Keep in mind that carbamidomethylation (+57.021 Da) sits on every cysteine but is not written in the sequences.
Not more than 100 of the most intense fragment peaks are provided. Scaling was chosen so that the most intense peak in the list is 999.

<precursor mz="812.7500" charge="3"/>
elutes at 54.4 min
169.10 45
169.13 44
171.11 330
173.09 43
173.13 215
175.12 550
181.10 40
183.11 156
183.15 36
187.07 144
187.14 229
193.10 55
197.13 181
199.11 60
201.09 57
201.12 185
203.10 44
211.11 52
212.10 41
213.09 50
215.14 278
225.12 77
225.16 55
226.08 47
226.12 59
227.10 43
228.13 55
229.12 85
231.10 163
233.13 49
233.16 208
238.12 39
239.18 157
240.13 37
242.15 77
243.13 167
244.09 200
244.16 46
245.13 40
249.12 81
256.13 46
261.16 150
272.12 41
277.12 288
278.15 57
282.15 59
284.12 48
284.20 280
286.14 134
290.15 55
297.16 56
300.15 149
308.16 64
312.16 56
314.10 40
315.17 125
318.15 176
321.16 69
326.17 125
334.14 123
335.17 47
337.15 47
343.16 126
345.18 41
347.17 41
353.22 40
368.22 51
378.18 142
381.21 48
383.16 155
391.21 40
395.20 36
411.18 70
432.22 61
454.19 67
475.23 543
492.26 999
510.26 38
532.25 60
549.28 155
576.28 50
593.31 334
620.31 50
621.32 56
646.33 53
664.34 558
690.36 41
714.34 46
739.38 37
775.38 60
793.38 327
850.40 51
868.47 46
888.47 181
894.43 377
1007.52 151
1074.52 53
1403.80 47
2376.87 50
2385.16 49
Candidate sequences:
1. GLLFEVGDAVEGLELTEATPGYR, fairly confident, 90%
Mods: none
Calculated monoisotopic mass: 2435.2220 Da
Mass error: +2.5 ppm
Share of listed intensity explained: 70%
Bond coverage: 10 of 22
Source protein: Fibrocystin (PKHD1, P08F94)
Measured neutral mass: 2435.228 Da
Peak identities: b2 at 171.11; AT internal at 173.09; y1 at 175.12; TP-H2O internal at 181.10; DA internal at 187.07; LT-CO internal at 187.14; LT-H2O internal at 197.13; TP internal at 199.11; EA internal at 201.09; EV-CO internal at 201.12; TE-CO internal at 203.10; EV-H2O internal at 211.11; TE-H2O internal at 213.09; LT internal at 215.14; LE-H2O internal at 225.12; EV internal at 229.12; TE internal at 231.10; LF-CO internal at 233.16; y4-NH3^2+ at 238.12; LE internal at 243.13; GDA internal at 244.09; FE-CO internal at 249.12; TPG internal at 256.13; LF internal at 261.16; VGD internal at 272.12; FE internal at 277.12; AVE-H2O internal at 282.15; b3 at 284.20; EVG internal at 286.14; y5^2+ at 297.16; AVE internal at 300.15; PGY internal at 318.15; y2-NH3 at 321.16; VGDA internal at 343.16; y3-NH3 at 378.18; y3 at 395.20; y4-NH3 at 475.23; y4 at 492.26; y5-NH3 at 576.28; y5 at 593.31; y6-H2O at 646.33; y6 at 664.34; y7-H2O at 775.38; y7 at 793.38; y8 at 894.43; y9 at 1007.52

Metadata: Sample source (organism): Homo sapiens. Digestion: trypsin. Fragmentation used: HCD.